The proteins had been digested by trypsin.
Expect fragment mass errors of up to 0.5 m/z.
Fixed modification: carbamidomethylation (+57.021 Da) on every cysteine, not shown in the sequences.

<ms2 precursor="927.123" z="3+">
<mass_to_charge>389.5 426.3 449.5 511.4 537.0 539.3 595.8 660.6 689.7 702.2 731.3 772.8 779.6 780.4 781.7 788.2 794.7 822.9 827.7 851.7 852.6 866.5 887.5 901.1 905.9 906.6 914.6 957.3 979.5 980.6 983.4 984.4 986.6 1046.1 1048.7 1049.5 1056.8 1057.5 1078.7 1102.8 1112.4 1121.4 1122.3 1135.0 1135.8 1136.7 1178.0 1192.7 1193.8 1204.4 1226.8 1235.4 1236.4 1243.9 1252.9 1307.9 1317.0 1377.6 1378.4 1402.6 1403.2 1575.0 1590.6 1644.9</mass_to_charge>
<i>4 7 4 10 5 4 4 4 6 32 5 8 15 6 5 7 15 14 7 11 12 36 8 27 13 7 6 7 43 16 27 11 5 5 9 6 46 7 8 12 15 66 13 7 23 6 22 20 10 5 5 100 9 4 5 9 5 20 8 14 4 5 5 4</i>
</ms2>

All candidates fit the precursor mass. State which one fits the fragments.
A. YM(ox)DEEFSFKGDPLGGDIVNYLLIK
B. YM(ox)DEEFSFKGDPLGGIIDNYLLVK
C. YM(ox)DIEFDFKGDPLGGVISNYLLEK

Choice C (YM(ox)DIEFDFKGDPLGGVISNYLLEK).

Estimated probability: 99%
Peak identities: 1235.4 is y22(2+); 1121.4 is y20(2+); 1056.8 is y19(2+); 979.5 is y8; 866.5 is y7; 702.2 is y13(2+); 983.4 is y18(2+); 901.1 is b16(2+); 1135.8 is y10; 1178.0 is y21(2+); 1192.7 is y11; 1377.6 is b11; 980.6 is y8 isotope; 794.7 is b13(2+); 1112.4 is y20-H2O(2+); 822.9 is b14(2+); 851.7 is b15(2+); 511.4 is a4; 1193.8 is y11 isotope; 1078.7 is y9; 788.2 is y15(2+); 426.3 is b3; 1136.7 is y10 isotope; 1252.9 is b22(2+); 1575.0 is y15; 1644.9 is b14; 1243.9 is b22-H2O(2+); 389.5 is y3; 539.3 is b4